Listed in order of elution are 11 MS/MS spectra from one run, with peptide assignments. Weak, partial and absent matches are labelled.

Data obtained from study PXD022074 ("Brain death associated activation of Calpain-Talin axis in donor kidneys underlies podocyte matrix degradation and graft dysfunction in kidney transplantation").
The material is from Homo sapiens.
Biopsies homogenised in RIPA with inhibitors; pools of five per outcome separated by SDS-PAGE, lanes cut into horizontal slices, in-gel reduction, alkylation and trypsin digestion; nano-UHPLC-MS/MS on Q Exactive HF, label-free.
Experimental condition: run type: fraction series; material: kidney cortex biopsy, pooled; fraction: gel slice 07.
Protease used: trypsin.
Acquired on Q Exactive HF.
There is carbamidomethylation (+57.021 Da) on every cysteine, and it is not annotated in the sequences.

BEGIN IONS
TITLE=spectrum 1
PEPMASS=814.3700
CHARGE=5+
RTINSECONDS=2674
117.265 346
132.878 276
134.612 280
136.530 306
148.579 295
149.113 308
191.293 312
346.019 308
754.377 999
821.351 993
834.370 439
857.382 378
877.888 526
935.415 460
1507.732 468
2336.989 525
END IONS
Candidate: SEDSKKPADDQDPIDALSGDLDSCPSTTETSQNTAKDK as its M+1 isotope (prob. 0.55)
Assigned peaks:
y14: 1507.732
y14²⁺: 754.377
y15²⁺: 834.370
y16²⁺: 877.888
y17²⁺: 935.415
b15²⁺: 821.351

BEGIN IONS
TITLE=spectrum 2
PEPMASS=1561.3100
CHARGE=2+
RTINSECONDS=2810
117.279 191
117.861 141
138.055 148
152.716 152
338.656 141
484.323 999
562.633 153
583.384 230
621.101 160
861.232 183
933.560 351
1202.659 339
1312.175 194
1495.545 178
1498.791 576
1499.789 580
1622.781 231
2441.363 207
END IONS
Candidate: VASGPSPGEGISPQSAQAPQAPGDNHVVPVLR as its M+2 isotope (prob. 0.50)
Assigned peaks:
y4: 484.323
y8: 933.560
y11: 1202.659

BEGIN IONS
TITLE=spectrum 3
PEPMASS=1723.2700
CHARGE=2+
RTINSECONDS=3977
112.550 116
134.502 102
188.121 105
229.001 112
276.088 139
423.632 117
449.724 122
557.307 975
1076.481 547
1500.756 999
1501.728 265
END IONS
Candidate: FCAGGSYVGEDCPQWMVPITISTSEDPNQAK as its M+1 isotope (prob. 0.60)
Assigned peaks:
y5: 557.307
y10: 1076.481
y14: 1500.756

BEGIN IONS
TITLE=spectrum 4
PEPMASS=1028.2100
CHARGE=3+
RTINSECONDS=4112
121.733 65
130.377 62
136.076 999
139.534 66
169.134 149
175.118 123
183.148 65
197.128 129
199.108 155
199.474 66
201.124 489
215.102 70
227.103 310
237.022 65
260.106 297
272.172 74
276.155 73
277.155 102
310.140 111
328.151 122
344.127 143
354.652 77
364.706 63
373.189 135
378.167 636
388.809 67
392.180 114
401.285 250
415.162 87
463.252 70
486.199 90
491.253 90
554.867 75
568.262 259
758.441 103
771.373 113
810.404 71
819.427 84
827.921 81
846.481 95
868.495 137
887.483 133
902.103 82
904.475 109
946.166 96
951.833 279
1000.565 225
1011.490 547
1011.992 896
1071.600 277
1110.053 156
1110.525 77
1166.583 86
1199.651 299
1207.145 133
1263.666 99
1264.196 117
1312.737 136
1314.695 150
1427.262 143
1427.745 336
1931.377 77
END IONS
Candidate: DLPETLNELHLDHNKIQAIELEDLLR as its M+1 isotope (prob. 0.45); else DLPETLNELHLDHN(deam)KIQAIELEDLLR (prob. 0.15); else DLPETLN(deam)ELHLDHNKIQAIELEDLLR (prob. 0.10)
Assigned peaks (best match):
y1: 175.118
y3: 401.285
y6: 758.441
y7: 887.483
y8: 1000.565
y9: 1071.600
y10: 1199.651
y11: 1312.737
y14²⁺: 846.481
y20²⁺: 1207.145
y21²⁺: 1263.666
y24²⁺: 1427.262
y24³⁺: 951.833
a2: 201.124
internal-PET-H2O: 310.140
internal-PET: 328.151

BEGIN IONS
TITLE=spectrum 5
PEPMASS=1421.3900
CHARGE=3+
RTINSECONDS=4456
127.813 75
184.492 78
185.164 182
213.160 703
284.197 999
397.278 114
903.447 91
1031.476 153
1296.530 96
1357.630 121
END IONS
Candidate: VIALPGSPAYAQNHGVYLTDPQGLVLDIYYQGTEAEIQR as its M+2 isotope (prob. 0.35); else VIALPGSPAYAQN(deam)HGVYLTDPQGLVLDIYYQGTEAEIQR as its M+1 isotope (prob. 0.15)
The 1 Da shift has two readings: isotope or deamidation.
Assigned peaks (best match):
y8: 903.447
y11: 1357.630
b2: 213.160
b3: 284.197
b4: 397.278
a2: 185.164

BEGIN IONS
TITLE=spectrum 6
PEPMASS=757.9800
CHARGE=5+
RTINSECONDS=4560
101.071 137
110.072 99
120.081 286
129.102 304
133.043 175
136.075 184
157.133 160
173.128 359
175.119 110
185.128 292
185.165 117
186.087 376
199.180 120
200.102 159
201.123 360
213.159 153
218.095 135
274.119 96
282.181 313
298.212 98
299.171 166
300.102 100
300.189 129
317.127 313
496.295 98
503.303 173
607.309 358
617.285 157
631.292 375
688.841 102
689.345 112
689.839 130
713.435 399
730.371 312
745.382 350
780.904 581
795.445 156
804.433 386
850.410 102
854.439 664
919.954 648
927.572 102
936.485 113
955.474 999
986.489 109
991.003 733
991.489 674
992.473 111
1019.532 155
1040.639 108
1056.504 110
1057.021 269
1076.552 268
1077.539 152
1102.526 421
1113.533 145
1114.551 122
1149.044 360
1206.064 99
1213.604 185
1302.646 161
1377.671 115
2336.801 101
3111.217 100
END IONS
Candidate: DKATSNICTAQALLANMAAMFAIYHGSHGLEHIAR as its M+2 isotope (prob. 0.99)
PTMs: only the fixed ones
Explained intensity: 61%
Bond coverage: 19 of 34
Assigned peaks:
y1: 175.119
y4: 496.295
y7: 795.445
y9: 1019.532
y10: 1076.552
y11: 1213.604
y11²⁺: 607.309
y12²⁺: 688.841
y13²⁺: 745.382
y14²⁺: 780.904
y15²⁺: 854.439
y16²⁺: 919.954
y17²⁺: 955.474
y18²⁺: 991.003
y19²⁺: 1056.504
y20²⁺: 1113.533
y21²⁺: 1149.044
b6: 617.285
b7: 730.371
b12²⁺: 631.292
internal-AL-CO: 157.133
internal-AL: 185.128
internal-AN: 186.087
internal-AQ: 200.102
internal-IC: 274.119
internal-ALL: 298.212
internal-LAN: 299.171
internal-ANM: 317.127
imm(Q): 101.071
imm(H): 110.072
imm(F): 120.081
imm(C(cam)): 133.043
imm(Y): 136.075
y12²⁺+i: 689.345

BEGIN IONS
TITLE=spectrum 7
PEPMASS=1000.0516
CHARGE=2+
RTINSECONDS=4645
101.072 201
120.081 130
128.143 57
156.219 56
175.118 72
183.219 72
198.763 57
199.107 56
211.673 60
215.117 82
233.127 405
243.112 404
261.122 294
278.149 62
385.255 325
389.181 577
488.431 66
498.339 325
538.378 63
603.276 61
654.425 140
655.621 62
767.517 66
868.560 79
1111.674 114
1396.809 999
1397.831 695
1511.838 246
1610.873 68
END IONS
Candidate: (ac)-AFQVDPTSGSVTLGVLPLR (prob. 0.85)
PTMs: acetylation on the N-terminus
Precursor mass error: +5.0 ppm
Explained intensity: 76%
Bond coverage: 11 of 18
Assigned peaks:
y1: 175.118
y3: 385.255
y4: 498.339
y6: 654.425
y7: 767.517
y8: 868.560
y11: 1111.674
y14: 1396.809
y15: 1511.838
b2: 261.122
b3: 389.181
b5: 603.276
b2-H2O: 243.112
a2: 233.127
internal-PT: 199.107
imm(Q): 101.072
imm(F): 120.081

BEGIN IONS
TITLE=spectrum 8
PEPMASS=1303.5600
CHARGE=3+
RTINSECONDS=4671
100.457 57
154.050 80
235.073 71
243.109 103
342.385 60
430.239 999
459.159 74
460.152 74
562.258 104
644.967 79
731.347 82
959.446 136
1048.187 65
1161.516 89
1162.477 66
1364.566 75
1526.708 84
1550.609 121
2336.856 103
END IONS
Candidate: SM(ox)N(deam)GALAFVDTSDCTVMNIAEHYMASDVEWDPTGR as its M+1 isotope (prob. 0.35); else SM(ox)NGALAFVDTSDCTVMNIAEHYMASDVEWDPTGR as its M+2 isotope (prob. 0.15); else SM(ox)NGALAFVDTSDCTVMN(deam)IAEHYMASDVEWDPTGR as its M+1 isotope (prob. 0.10)
The 1 Da shift has two readings: isotope or deamidation.
Assigned peaks (best match):
y4: 430.239
y6: 731.347
y8: 959.446
y10: 1161.516
b2: 235.073
b5-H2O: 460.152

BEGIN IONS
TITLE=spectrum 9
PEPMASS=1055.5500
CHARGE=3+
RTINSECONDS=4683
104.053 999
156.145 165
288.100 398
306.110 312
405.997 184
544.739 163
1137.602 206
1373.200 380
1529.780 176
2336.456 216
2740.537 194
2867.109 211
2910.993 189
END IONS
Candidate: SSMLPTMAAGLNSILFAINIDNKDLNGQSK as its M+1 isotope (prob. 0.60)
Assigned peaks:
y14: 1529.780
y21²⁺: 1137.602
b3: 306.110
b26²⁺: 1373.200
b3-H2O: 288.100
imm(M): 104.053

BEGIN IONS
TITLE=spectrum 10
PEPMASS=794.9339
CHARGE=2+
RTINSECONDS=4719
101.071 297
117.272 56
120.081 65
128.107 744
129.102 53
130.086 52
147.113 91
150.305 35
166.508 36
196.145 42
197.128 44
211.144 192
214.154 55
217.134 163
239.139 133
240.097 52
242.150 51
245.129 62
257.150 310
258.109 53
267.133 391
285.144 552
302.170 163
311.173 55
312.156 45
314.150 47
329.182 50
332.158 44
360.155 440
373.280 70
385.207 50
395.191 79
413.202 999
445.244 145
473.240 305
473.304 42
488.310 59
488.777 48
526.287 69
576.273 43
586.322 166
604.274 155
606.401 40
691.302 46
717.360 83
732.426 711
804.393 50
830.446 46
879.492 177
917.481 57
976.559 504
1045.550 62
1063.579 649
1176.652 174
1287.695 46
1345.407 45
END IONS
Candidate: (ac)-LEQISPFPFDLIK (prob. 0.75)
Assigned peaks:
y1: 147.113
y3: 373.280
y4: 488.310
y6: 732.426
y7: 879.492
y8: 976.559
y8²⁺: 488.777
y9: 1063.579
y10: 1176.652
b2: 285.144
b3: 413.202
b4: 526.287
y1-H2O: 129.102
y1-NH3: 130.086
y11-NH3: 1287.695
b2-H2O: 267.133
b3-H2O: 395.191
a1: 128.107
a2: 257.150
a3: 385.207
internal-QI-CO: 214.154
internal-PF-CO: 217.134
internal-EQ-H2O: 240.097
internal-QI: 242.150
internal-PF: 245.129
internal-EQ: 258.109
internal-QIS-H2O: 311.173
internal-SPF-H2O: 314.150
internal-QIS: 329.182
internal-SPF: 332.158
internal-PFD: 360.155
internal-ISPF: 445.244
internal-PFDL: 473.240
internal-PFDLI: 586.322
internal-PFPFD: 604.274
internal-PFPFDL: 717.360
imm(Q): 101.071
imm(F): 120.081

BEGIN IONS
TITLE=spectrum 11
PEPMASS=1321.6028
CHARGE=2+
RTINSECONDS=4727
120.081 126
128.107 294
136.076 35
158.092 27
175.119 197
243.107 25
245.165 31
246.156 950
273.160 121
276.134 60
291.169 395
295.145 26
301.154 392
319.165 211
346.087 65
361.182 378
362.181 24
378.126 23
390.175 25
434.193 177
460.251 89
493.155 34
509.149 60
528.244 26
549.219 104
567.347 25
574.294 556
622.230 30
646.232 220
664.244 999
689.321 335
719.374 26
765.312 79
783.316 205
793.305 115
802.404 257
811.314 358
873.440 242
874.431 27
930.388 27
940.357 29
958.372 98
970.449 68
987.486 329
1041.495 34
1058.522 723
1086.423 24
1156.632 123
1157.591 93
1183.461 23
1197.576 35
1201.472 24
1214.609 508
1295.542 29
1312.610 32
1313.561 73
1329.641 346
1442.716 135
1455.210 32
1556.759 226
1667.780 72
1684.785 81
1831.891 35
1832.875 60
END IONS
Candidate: (ac)-IYDDDFFQNLDGVANALDNVDAR (prob. 0.85)
PTMs: acetylation on the N-terminus
Precursor mass error: -0.8 ppm
Explained intensity: 92%
Bond coverage: 21 of 22
Assigned peaks:
y1: 175.119
y2: 246.156
y3: 361.182
y4: 460.251
y5: 574.294
y6: 689.321
y7: 802.404
y8: 873.440
y9: 987.486
y10: 1058.522
y11: 1157.591
y12: 1214.609
y13: 1329.641
y14: 1442.716
y15: 1556.759
y17: 1831.891
b2: 319.165
b3: 434.193
b4: 549.219
b5: 664.244
b6: 811.314
b7: 958.372
b10: 1313.561
y1-NH3: 158.092
y9-NH3: 970.449
y10-NH3: 1041.495
y12-NH3: 1197.576
b2-H2O: 301.154
b5-H2O: 646.232
b6-H2O: 793.305
b9-NH3: 1183.461
a1: 128.107
a2: 291.169
a6: 783.316
a7: 930.388
internal-QN: 243.107
internal-FQ: 276.134
internal-FF: 295.145
internal-DDD: 346.087
internal-DDF: 378.126
internal-FQN: 390.175
internal-DDDF: 493.155
internal-YDDD: 509.149
imm(F): 120.081
imm(Y): 136.076